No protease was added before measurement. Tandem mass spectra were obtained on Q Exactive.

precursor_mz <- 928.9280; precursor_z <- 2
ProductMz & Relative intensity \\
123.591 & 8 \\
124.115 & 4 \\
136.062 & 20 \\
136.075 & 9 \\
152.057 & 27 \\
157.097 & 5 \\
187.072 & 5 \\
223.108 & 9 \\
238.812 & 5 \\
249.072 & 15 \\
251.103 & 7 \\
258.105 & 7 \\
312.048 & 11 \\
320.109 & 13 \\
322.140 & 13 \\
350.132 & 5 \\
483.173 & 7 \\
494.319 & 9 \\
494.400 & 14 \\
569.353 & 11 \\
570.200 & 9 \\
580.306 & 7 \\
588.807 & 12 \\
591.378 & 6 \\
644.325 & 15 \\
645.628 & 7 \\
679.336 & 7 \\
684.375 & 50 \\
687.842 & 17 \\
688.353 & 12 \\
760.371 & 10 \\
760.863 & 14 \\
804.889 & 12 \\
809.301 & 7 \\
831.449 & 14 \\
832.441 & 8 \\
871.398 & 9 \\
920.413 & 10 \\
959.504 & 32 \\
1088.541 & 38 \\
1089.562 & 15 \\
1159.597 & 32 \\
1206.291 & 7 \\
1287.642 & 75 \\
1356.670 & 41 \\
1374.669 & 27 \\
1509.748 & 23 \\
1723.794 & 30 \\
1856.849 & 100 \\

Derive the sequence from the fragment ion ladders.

For the precursor at m/z 928.9280 in charge state 2+, the neutral mass is 1855.841 Da.

y fragments, read from the C-terminus, starting with one water and one proton (19.018):
y2 249.072: +230.054 = perhaps D + D
y3 320.109: +71.037 = A
y4 483.173: +163.064 = Y
y5 570.200: +87.027 = S
From the last y ion up to MH+: 1286.65 = unidentified residues

Series: b; read from: N-terminus; start: a proton (1.007):
b 569.353: +568.346 = unidentified residues
b 684.375: +115.022 = D
b 831.449: +147.074 = F
b 959.504: +128.055 = Q
b 1088.541: +129.037 = E
b 1159.597: +71.056 = A
b 1287.642: +128.045 = Q
b 1374.669: +87.027 = S
b 1723.794: +349.125 = a gap (could be W + Y, in either order)
From the final b ion to the whole peptide (MH+ minus water): 115.04 = D

Between the cleavages of b 1723.794 and y 249.072, by the precursor mass: 115.01 = D

So far the sequence reads <568.346>DFQEAQSYADD, with masses in place of the unread parts.

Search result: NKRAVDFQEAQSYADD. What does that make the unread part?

The gap of 568.346 is NKRAV, calculated 568.345.
The whole peptide comes to 1855.834 Da, against 1855.841 measured.

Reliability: near certain, 99%
Fragment annotation: y(2) +DD = 249.072, y(3) +A = 320.109, y(4) +Y = 483.173, y(5) +S = 570.200, b(5) = 569.353, b(6) +D = 684.375, b(7) +F = 831.449, b(8) +Q = 959.504, b(9) +E = 1088.541, b(10) +A = 1159.597, b(10)++ = 580.306, b(11) +Q = 1287.642, b(11)++ = 644.325, b(12) +S = 1374.669, b(12)++ = 687.842, b(14)++ +YA = 804.889, b(15) +D = 1723.794, b(12)-H2O = 1356.670, b(12)-NH3++ = 679.336, b(13)-H2O++ = 760.371, b(13)-NH3++ = 760.863, p-NH3++ = 920.413, p = 1856.849, internal AD = 187.072, internal SY-CO = 223.108, internal SY = 251.103, internal SYA = 322.140, internal YAD = 350.132, immonium Y = 136.075